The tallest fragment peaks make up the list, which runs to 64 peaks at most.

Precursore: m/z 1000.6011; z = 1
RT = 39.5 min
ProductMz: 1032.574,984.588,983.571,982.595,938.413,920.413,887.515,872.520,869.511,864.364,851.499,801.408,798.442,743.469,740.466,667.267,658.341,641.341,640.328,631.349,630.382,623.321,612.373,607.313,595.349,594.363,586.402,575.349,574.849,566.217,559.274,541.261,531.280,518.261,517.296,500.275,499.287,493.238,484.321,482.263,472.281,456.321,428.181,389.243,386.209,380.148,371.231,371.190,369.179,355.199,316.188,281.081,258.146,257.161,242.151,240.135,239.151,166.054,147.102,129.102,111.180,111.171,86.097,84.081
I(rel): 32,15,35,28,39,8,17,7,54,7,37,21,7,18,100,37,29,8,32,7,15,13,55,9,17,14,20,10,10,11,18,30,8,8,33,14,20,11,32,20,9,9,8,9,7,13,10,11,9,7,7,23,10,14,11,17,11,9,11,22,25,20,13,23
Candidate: KEILQKEL
Probability correct: 0.60
Alternative assignments: KELIQKEL (0.30)
Precursor neutral mass: 999.594 Da
Ion assignments under the best match: Imm-K-NH3 84.081 | Imm-L/I 86.097 | int. LQ 242.151 | int. QK 257.161 | b_2+ 258.146 | b_3+ 371.231 | y_3+ 389.243 | a_4+ 456.321 | b_4+ 484.321 | y_4-H2O+ 499.287 | y_4-NH3+ 500.275 | y_4+ 517.296 | b_5-H2O+ 594.363 | b_5-NH3+ 595.349 | b_5+ 612.373 | y_5+ 630.382 | b_6+ 740.466 | y_6+ 743.469 | b_7-H2O+ 851.499 | b_7+ 869.511 | y_7+ 872.520 | parent-H2O+ 982.595 | parent-NH3+ 983.571

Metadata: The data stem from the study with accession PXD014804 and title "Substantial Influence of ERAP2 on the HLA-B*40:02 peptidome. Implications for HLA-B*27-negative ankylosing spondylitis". Species of origin: Homo sapiens. Sample details: strain: HMy2.C1R transfected with HLA-B*40:02; material: B lymphoblastoid cells; extract: HLA class I-bound peptides (W6/32 immunoaffinity, acid elution). Protease digestion: not performed. Acquisition details: instrument Q Exactive, fragmentation HCD.